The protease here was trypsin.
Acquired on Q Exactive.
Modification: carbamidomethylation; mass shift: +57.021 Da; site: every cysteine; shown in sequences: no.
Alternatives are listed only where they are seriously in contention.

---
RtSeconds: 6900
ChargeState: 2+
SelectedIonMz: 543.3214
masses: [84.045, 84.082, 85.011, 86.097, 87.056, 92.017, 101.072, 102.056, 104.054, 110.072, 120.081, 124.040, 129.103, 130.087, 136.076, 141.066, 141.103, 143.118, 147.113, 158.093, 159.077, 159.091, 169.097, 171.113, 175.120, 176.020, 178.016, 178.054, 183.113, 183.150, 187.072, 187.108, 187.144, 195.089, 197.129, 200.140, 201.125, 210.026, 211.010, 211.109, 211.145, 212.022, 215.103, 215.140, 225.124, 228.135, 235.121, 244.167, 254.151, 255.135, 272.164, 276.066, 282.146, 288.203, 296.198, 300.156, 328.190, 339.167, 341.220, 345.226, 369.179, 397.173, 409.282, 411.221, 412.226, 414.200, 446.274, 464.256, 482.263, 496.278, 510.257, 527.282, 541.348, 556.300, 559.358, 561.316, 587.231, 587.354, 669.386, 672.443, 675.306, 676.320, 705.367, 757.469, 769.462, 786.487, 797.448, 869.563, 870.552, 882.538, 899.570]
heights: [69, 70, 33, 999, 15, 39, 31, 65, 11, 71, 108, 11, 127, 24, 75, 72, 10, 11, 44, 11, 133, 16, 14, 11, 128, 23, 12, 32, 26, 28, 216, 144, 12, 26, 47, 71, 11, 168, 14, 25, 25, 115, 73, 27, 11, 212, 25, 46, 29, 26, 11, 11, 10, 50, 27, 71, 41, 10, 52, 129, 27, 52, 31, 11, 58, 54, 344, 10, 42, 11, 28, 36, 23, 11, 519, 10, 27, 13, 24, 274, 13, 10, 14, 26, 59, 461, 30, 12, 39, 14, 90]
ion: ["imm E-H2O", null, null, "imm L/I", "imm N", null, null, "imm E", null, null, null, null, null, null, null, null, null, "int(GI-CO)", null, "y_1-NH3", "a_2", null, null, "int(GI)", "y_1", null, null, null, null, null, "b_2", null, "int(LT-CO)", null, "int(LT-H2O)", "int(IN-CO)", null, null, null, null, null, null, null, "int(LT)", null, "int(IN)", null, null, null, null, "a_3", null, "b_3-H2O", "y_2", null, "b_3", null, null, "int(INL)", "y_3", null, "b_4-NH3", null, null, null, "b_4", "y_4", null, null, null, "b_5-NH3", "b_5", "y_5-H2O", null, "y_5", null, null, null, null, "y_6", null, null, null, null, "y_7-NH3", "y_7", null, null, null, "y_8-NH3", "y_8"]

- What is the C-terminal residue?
  Residue: arginine (R).

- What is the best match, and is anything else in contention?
  GEINLLTGIR (confidence 0.99)

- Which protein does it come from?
  26S proteasome non-ATPase regulatory subunit 4 (Rpn10, P55035), residues 82 to 91.